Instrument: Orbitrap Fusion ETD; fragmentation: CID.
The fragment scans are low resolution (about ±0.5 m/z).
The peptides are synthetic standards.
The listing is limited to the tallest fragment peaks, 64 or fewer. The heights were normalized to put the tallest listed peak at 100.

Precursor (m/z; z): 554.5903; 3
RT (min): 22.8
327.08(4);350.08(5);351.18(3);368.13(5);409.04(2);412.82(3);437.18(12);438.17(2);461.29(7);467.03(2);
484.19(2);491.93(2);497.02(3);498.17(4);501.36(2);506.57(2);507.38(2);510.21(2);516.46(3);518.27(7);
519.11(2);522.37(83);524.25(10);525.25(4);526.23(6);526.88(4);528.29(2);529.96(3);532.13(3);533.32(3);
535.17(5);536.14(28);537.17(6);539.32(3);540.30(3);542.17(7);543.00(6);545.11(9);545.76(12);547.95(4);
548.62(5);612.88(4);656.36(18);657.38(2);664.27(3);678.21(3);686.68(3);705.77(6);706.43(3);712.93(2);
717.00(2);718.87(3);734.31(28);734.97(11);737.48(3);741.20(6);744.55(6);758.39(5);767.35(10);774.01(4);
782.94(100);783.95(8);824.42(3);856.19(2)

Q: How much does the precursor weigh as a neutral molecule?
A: From (m/z − 1.00728) × 3 we get 1660.749 Da.

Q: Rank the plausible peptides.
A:
1. PPGVSLVRDGC(cam)GC(cam)C(cam)K	near certain, 99%

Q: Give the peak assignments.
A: y14^3 (522.37); y4 (524.25); y4 M+1 (525.25); y11^2 (656.36); y13^2 (734.31); y6 (741.20); y14^2 (782.94); y7 (856.19)

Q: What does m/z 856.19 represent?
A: The signal at m/z 856.19 is annotated y7: the last 7 residues (DGCGCCK), charge 1+.

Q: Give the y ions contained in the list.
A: y4, y6, y7, y11, y13 and y14.

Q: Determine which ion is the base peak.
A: That peak, m/z 782.94, is y14^2: the last 14 residues (PGVSLVRDGCGCCK), charge 2+.